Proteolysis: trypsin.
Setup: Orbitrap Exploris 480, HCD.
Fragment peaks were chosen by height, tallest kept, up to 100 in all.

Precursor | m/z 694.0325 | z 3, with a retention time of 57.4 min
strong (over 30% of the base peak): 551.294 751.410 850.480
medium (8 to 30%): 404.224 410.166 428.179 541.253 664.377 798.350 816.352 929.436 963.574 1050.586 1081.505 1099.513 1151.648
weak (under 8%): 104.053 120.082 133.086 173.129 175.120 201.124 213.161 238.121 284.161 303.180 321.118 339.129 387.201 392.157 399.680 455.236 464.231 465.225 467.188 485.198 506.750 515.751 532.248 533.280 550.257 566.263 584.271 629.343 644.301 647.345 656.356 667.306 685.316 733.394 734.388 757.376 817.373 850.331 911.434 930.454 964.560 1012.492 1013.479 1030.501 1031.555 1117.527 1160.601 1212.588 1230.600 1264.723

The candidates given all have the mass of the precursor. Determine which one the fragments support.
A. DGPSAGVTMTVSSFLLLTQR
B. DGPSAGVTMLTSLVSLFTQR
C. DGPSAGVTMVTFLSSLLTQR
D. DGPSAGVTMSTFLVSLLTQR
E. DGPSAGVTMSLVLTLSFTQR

The answer is DGPSAGVTMLTSLVSLFTQR, option B.

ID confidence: confident
Labelled peaks: 104.053 = imm. M; 120.082 = imm. F; 173.129 = internal-VT-CO; 175.120 = y1; 201.124 = internal-VT; 213.161 = internal-LV; 303.180 = y2; 339.129 = b4-H2O; 387.201 = y3-NH3; 404.224 = y3; 410.166 = b5-H2O; 428.179 = b5; 467.188 = b6-H2O; 485.198 = b6; 533.280 = y4-H2O; 551.294 = y4; 566.263 = b7-H2O; 584.271 = b7; 647.345 = y5-NH3; 664.377 = y5; 667.306 = b8-H2O; 685.316 = b8; 733.394 = y6-H2O; 734.388 = y6-NH3; 751.410 = y6; 798.350 = b9-H2O; 816.352 = b9; 850.480 = y7; 911.434 = b10-H2O; 929.436 = b10; 963.574 = y8; 1012.492 = b11-H2O; 1030.501 = b11; 1050.586 = y9; 1099.513 = b12-H2O; 1117.527 = b12; 1151.648 = y10; 1212.588 = b13-H2O; 1230.600 = b13; 1264.723 = y11